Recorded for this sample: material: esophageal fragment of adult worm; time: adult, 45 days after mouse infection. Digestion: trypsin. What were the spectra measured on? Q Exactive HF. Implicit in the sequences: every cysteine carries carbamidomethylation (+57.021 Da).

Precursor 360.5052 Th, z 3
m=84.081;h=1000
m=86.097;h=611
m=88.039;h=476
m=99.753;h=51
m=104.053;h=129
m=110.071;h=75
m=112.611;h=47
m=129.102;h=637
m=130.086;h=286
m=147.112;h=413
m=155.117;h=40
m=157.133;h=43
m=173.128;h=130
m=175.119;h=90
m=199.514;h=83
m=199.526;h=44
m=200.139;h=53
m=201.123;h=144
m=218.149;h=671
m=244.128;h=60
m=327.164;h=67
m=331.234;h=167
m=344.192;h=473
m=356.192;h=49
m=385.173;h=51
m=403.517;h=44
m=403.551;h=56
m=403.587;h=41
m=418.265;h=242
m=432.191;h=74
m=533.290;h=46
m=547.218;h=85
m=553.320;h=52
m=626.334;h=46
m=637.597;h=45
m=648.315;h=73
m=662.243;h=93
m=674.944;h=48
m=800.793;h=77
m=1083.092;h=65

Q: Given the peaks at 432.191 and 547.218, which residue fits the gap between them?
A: Subtraction gives 115.027, which matches the residue mass of aspartate (D) (115.027).

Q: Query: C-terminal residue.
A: Lysine (K)

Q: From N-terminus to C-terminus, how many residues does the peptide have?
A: 10 amino acid residues.

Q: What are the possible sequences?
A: KDGMDDSIAK (firm, 99%)

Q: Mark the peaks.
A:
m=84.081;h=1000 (K-NH3 immonium)
m=86.097;h=611 (L/I immonium)
m=88.039;h=476 (D immonium)
m=99.753;h=51 (none)
m=104.053;h=129 (M immonium)
m=110.071;h=75 (none)
m=112.611;h=47 (none)
m=129.102;h=637 (y1-H2O)
m=130.086;h=286 (y1-NH3)
m=147.112;h=413 (y1)
m=155.117;h=40 (none)
m=157.133;h=43 (none)
m=173.128;h=130 (none)
m=175.119;h=90 (none)
m=199.514;h=83 (none)
m=199.526;h=44 (none)
m=200.139;h=53 (y2-H2O)
m=201.123;h=144 (y2-NH3)
m=218.149;h=671 (y2)
m=244.128;h=60 (b2)
m=327.164;h=67 (none)
m=331.234;h=167 (y3)
m=344.192;h=473 (none)
m=356.192;h=49 (none)
m=385.173;h=51 (none)
m=403.517;h=44 (none)
m=403.551;h=56 (none)
m=403.587;h=41 (none)
m=418.265;h=242 (y4)
m=432.191;h=74 (b4)
m=533.290;h=46 (y5)
m=547.218;h=85 (b5)
m=553.320;h=52 (none)
m=626.334;h=46 (none)
m=637.597;h=45 (none)
m=648.315;h=73 (y6)
m=662.243;h=93 (b6)
m=674.944;h=48 (none)
m=800.793;h=77 (none)
m=1083.092;h=65 (none)

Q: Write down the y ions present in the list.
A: y1, y2, y3, y4, y5 and y6.

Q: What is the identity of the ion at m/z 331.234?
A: It is y3 at m/z 331.234: the last 3 residues (IAK), charge 1+.